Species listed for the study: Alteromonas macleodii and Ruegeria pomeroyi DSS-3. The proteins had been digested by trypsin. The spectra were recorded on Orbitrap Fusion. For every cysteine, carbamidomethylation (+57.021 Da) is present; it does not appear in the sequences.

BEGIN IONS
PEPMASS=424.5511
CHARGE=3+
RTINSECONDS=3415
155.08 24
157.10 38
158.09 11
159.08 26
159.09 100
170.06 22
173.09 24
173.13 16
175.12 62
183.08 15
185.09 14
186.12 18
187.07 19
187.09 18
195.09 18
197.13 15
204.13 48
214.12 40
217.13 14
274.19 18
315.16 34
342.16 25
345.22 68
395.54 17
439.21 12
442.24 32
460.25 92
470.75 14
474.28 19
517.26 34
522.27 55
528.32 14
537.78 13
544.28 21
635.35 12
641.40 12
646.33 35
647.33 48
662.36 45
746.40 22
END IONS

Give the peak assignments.
y2 = 204.13 | y6 = 647.33 | y7 = 746.40 | y8++ = 442.24 | y9++ = 470.75 | y10++ = 544.28 | y11+++ = 395.54 | b2 = 185.09 | y2-H2O = 186.12 | a2 = 157.10 | internal-FGH = 342.16 | internal-PFGH = 439.21

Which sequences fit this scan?
SPFGHVDQSIGK
Assignment confidence: 0.99